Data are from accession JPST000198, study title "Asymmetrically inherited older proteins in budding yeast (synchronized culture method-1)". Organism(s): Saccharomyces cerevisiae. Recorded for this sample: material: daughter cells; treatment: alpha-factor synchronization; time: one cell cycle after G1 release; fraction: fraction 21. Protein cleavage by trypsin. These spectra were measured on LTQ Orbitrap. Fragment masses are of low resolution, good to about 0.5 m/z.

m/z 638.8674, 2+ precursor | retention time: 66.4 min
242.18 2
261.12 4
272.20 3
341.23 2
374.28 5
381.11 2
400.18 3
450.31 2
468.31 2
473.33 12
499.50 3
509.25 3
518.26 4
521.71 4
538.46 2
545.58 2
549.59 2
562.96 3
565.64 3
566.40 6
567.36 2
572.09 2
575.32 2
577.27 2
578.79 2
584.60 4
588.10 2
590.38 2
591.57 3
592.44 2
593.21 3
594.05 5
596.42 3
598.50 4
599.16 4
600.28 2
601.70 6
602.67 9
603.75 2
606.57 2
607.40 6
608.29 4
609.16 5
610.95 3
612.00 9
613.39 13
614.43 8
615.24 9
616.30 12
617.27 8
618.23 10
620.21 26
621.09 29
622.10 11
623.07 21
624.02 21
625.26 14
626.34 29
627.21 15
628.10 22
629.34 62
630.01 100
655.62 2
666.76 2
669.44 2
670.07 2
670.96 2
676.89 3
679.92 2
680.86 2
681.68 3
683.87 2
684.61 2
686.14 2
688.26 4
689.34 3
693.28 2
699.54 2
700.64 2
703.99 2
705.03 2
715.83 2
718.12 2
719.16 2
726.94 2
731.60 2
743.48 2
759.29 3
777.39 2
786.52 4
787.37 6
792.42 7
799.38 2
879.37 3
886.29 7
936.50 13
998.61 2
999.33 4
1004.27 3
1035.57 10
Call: QLVGSYGVVINK
Confidence in the match: high
Mods: none
Intensity explained: 33%
Bonds covered: 7 of 11
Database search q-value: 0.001
Source protein: Proteasome activator BLM10 (BLM10, P43583)
Position in protein: 1309-1320
Order taken from the database: Q1-L2, G4-S5, G7-V8, N11-K12
Identified fragments:
630.01: precursor-H2O^2
629.34: y(6)
936.50: y(9)
473.33: y(4)
1035.57: y(10)
792.42: y(7)
787.37: b(8)-NH3
374.28: y(3)
261.12: y(2)
688.26: b(7)-NH3
341.23: b(3)